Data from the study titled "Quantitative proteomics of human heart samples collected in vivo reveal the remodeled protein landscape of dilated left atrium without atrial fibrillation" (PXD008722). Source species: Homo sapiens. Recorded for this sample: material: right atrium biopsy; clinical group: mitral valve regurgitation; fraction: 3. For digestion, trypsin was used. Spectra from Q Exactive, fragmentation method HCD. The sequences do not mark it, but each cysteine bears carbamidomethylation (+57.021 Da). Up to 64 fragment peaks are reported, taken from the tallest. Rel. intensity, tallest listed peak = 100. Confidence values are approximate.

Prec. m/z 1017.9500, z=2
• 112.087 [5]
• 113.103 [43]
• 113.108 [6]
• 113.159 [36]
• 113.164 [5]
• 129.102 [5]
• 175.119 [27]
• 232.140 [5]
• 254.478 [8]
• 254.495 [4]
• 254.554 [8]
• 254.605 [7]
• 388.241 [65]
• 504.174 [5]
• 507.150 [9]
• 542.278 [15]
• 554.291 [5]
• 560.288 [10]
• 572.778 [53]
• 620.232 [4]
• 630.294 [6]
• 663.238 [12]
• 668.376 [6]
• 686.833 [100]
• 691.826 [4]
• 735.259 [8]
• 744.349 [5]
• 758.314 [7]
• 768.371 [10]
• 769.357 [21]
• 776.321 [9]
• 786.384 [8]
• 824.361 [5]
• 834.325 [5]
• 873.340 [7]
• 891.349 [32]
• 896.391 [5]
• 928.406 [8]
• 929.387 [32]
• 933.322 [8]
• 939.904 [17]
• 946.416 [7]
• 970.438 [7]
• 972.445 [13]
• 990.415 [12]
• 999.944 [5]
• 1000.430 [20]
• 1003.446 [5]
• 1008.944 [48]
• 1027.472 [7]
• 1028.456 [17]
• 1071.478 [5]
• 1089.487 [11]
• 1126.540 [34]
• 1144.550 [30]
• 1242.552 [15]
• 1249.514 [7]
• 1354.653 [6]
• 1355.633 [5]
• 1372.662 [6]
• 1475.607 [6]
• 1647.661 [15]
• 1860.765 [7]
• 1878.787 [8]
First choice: GVSGSCN[Deamidated]IDVVCPEGDGRR
Assignment confidence: 99%
Alternatives: none found
Modified residues: deamidation on N7
Calculated mass: 2033.8895 Da
Precursor error: -2.0 ppm
Matched intensity: 76%
Bonds covered: 13 of 18
Protein: Protease 1 (P15636)
Protein positions: 206-224
Measured neutral mass: 2033.885 Da
Order not shown by the fragments: G1-V2, G4-S5, P13-E14, G15-D16, G17-R18
Assigned peaks:
• 112.087 [5] "immonium R-17"
• 113.103 [43] "n/a"
• 113.108 [6] "n/a"
• 113.159 [36] "n/a"
• 113.164 [5] "n/a"
• 129.102 [5] "a2"
• 175.119 [27] "y1"
• 232.140 [5] "n/a"
• 254.478 [8] "n/a"
• 254.495 [4] "n/a"
• 254.554 [8] "n/a"
• 254.605 [7] "n/a"
• 388.241 [65] "y3"
• 504.174 [5] "CN[Deamidated]ID internal"
• 507.150 [9] "n/a"
• 542.278 [15] "y5-18"
• 554.291 [5] "n/a"
• 560.288 [10] "y5"
• 572.778 [53] "y10^2"
• 620.232 [4] "n/a"
• 630.294 [6] "y11^2"
• 663.238 [12] "b7"
• 668.376 [6] "n/a"
• 686.833 [100] "y12^2"
• 691.826 [4] "n/a"
• 735.259 [8] "n/a"
• 744.349 [5] "y13^2"
• 758.314 [7] "b8-18"
• 768.371 [10] "y7-18"
• 769.357 [21] "y7-17"
• 776.321 [9] "b8"
• 786.384 [8] "y7"
• 824.361 [5] "y14^2"
• 834.325 [5] "n/a"
• 873.340 [7] "b9-18"
• 891.349 [32] "b9"
• 896.391 [5] "y16^2"
• 928.406 [8] "y8-18"
• 929.387 [32] "y8-17"
• 933.322 [8] "n/a"
• 939.904 [17] "y17^2"
• 946.416 [7] "y8"
• 970.438 [7] "n/a"
• 972.445 [13] "n/a"
• 990.415 [12] "b10"
• 999.944 [5] "n/a"
• 1000.430 [20] "n/a"
• 1003.446 [5] "n/a"
• 1008.944 [48] "parent-18^2"
• 1027.472 [7] "y9-18"
• 1028.456 [17] "y9-17"
• 1071.478 [5] "b11-18"
• 1089.487 [11] "b11"
• 1126.540 [34] "y10-18"
• 1144.550 [30] "y10"
• 1242.552 [15] "y11-17"
• 1249.514 [7] "b12"
• 1354.653 [6] "y12-18"
• 1355.633 [5] "y12-17"
• 1372.662 [6] "y12"
• 1475.607 [6] "b14"
• 1647.661 [15] "b16"
• 1860.765 [7] "b18"
• 1878.787 [8] "y17"